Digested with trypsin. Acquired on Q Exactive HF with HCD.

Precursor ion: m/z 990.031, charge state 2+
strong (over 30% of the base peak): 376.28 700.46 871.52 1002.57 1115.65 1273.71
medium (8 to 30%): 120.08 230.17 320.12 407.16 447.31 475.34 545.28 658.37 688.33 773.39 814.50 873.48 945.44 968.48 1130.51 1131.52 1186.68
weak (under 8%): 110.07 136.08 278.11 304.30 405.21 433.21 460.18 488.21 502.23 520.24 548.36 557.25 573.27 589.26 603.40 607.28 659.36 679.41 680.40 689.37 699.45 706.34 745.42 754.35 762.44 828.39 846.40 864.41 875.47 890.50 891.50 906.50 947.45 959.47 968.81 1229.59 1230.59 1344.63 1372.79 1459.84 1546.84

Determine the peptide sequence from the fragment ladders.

For precursor m/z 990.031 and charge 2+: neutral mass 1978.047 Da.

y series, C-terminal residue first, counted from water plus a proton (19.018):
y1 376.28: +357.26 = K(+229.16)
y2 475.34: +99.06 = V
y3 603.40: +128.06 = Q
y4 700.46: +97.06 = P
y5 814.50: +114.04 = N
y6 871.52: +57.02 = G
y7 1002.57: +131.05 = M
y8 1115.65: +113.08 = L/I
y9 1186.68: +71.03 = A
y10 1273.71: +87.03 = S
y11 1372.79: +99.08 = V
y12 1459.84: +87.05 = S
Last y ion to whole peptide (MH+): 519.21 = unidentified residues

b series, reading in from the N-terminus, initial value a proton (1.007):
b? 320.12: +319.11 = unidentified residues
b? 433.21: +113.09 = L/I
b? 520.24: +87.03 = S
b? 607.28: +87.04 = S
b? 706.34: +99.06 = V
b? 864.41: +158.07 = a gap (could be A + S, or G + T, in either order)

Reading, N- to C-terminus: [gap 319.11]LSSVSALMGNPQVK(tmt) (unresolved stretches are given as masses). L is written for L/I.

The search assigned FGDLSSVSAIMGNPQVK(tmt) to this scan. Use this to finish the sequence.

Gap 319.11 -> FGD (319.117)
The peptide's calculated mass is 1978.040 Da.

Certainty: 99%
Fragment ions: 376.28 y1, 475.34 y2, 603.40 y3, 700.46 y4, 814.50 y5, 871.52 y6, 1002.57 y7, 1115.65 y8, 1186.68 y9, 1273.71 y10, 1372.79 y11, 1459.84 y12, 1546.84 y13, 320.12 b3, 433.21 b4, 520.24 b5, 607.28 b6, 706.34 b7, 864.41 b9, 502.23 b5-18, 589.26 b6-18, 688.33 b7-18, 846.40 b9-18, 959.47 b10-18, 405.21 a4, 120.08 Imm-F, 230.17 tag ion